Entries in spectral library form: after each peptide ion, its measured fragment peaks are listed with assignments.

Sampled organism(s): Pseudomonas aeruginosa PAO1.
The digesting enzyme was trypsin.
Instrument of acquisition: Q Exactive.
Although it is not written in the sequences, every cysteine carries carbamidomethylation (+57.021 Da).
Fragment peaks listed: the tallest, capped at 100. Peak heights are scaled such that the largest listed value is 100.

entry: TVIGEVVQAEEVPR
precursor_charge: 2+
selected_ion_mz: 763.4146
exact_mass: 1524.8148
mzs: [156.077, 157.133, 165.966, 169.133, 171.112, 173.128, 175.119, 185.128, 197.128, 201.123, 244.128, 255.145, 272.171, 286.139, 300.154, 371.237, 385.206, 399.221, 450.194, 629.322, 642.427, 700.361, 705.915, 828.420, 927.487, 961.470, 1026.554, 1155.607, 1212.617, 1313.758, 1325.697]
intensities: [8, 11, 8, 9, 9, 79, 18, 8, 11, 72, 9, 10, 34, 36, 13, 15, 11, 13, 14, 14, 33, 51, 20, 67, 61, 12, 45, 15, 100, 13, 39]
ion: [null, null, null, "int VP-CO", "int IG", "a2", "y1", null, "int VP", "b2", null, "y2-NH3", "y2", "int GEV", "int IGE", "y3", "int GEVV", "int VIGE", null, "y5", null, "y6", null, "y7", "y8", null, "b10", null, "y11", null, "y12"]
Assignment confidence: 99%

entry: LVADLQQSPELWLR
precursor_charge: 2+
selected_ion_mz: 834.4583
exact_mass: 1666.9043
mzs: [159.091, 175.119, 185.165, 187.072, 201.123, 213.159, 227.101, 227.175, 240.097, 242.150, 254.149, 257.124, 284.196, 286.139, 288.202, 300.153, 317.183, 342.201, 357.177, 371.231, 399.223, 413.237, 428.213, 471.003, 474.281, 484.311, 512.307, 527.283, 569.799, 587.365, 640.368, 813.460, 855.454, 900.492, 1011.525, 1012.544, 1028.547, 1121.576, 1139.587, 1140.605, 1156.611, 1269.687, 1270.688, 1384.731, 1455.746]
intensities: [6, 22, 83, 3, 3, 73, 4, 4, 4, 13, 4, 4, 12, 18, 19, 29, 4, 4, 4, 6, 41, 13, 5, 4, 22, 8, 13, 4, 5, 23, 7, 84, 5, 100, 20, 15, 91, 6, 22, 6, 68, 31, 31, 26, 43]
ion: ["imm W", "y1", "a2", "int AD", null, "b2", "int PE", null, null, "int LQ", null, "int QQ", "b3", "int VAD", "y2", "int ADL", null, null, "int DLQ", "a4", "b4", null, "int ADLQ", null, "y3", "a5", "b5", null, "y9-H2O(2+)", "y4", "b6", "y6", "b8", "y7", "y8-NH3", null, "y8", null, "y9-NH3", null, "y9", "y10", "y10 M+1", null, "y12"]
Assignment confidence: 99%